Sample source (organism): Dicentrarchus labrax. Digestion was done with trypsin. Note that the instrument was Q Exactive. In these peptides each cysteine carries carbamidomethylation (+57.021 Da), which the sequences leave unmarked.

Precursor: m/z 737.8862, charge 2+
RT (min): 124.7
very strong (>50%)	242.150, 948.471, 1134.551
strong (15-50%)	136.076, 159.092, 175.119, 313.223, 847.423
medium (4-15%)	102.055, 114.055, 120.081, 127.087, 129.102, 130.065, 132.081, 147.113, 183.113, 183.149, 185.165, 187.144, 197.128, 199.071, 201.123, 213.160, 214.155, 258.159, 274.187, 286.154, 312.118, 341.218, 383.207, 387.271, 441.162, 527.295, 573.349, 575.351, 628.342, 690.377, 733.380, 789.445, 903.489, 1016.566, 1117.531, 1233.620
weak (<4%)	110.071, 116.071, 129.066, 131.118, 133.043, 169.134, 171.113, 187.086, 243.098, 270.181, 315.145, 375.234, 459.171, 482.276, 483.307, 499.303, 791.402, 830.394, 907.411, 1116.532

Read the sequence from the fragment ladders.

From precursor m/z 737.8862 and charge 2+, the neutral mass comes to 1473.758 Da.

Starting from water plus a proton (19.018), the y series reads from the C-terminus:
y1 175.119: +156.101 = R
y2 274.187: +99.068 = V
y3 387.271: +113.084 = L/I
y4 573.349: +186.078 = W
y5 733.380: +160.031 = C(+57.02)
y6 847.423: +114.043 = N
y7 948.471: +101.048 = T
y8 1134.551: +186.080 = W
y9 1233.620: +99.069 = V
Mass difference, last y ion to MH+: 241.15 = a mass that would fit L/I + Q

Stepping through the b ions from the N-terminus, beginning from a proton (1.007):
b 129.066: +128.059 = a mass that would fit Q, or A + G
b 242.150: +113.084 = L/I
b 341.218: +99.068 = V
b 527.295: +186.077 = W
b 628.342: +101.047 = T

From these steps alone: <gap 128.059>LVWTNCWLVR. L stands for leucine or isoleucine, which have the same mass.

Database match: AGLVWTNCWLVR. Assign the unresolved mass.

128.059 Da is AG, whose residues add up to 128.059.
The whole peptide comes to 1473.755 Da, against 1473.758 measured.

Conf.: 99%
Labelled peaks: 129.07 -> b2; 133.04 -> C(cam) immonium; 159.09 -> W immonium; 171.11 -> int. GL; 175.12 -> y1; 185.17 -> int. LV-CO; 213.16 -> int. LV; 214.16 -> a3; 242.15 -> b3; 258.16 -> int. VW-CO; 270.18 -> int. GLV; 274.19 -> y2; 286.15 -> int. VW; 313.22 -> a4; 341.22 -> b4; 387.27 -> y3; 499.30 -> a5; 527.30 -> b5; 573.35 -> y4; 628.34 -> b6; 733.38 -> y5; 830.39 -> y6-NH3; 847.42 -> y6; 948.47 -> y7; 1116.53 -> y8-H2O; 1117.53 -> y8-NH3; 1134.55 -> y8; 1233.62 -> y9